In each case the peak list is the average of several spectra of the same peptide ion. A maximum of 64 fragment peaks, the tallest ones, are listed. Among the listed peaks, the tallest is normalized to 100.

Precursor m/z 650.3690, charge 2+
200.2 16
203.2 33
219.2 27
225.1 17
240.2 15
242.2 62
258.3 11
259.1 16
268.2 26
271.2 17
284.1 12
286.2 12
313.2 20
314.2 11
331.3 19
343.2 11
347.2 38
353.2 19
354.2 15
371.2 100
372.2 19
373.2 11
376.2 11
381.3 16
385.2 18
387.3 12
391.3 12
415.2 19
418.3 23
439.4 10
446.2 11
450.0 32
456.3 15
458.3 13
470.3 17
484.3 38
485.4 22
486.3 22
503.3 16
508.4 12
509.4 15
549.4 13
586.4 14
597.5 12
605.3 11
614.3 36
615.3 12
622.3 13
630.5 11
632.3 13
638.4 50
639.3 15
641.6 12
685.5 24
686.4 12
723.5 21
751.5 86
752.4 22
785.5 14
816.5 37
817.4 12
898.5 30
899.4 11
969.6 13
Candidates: {"IQELPGIFAQAL": 0.99}
Modified residues: none | Calculated monoisotopic mass: 1298.7234 Da | Intensity explained: 47% | Source protein: Chaperone SurA (surA, P0ABZ6) | Residues: 236-247
Labelled peaks: 203.2 y2; 225.1 b2-NH3; 242.2 b2; 331.3 y3; 343.2 a3; 353.2 b3-H2O; 371.2 b3; 372.2 b3 M+1; 456.3 a4; 484.3 b4; 549.4 y5; 638.4 b6; 639.3 b6 M+1; 641.6 p-H2O++; 751.5 b7; 752.4 b7 M+1; 816.5 y8; 817.4 y8 M+1; 898.5 b8; 899.4 b8 M+1; 969.6 b9

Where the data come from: This one is from Escherichia coli. Fragmentation mode: HCD. Fragment tolerance: 0.5 m/z.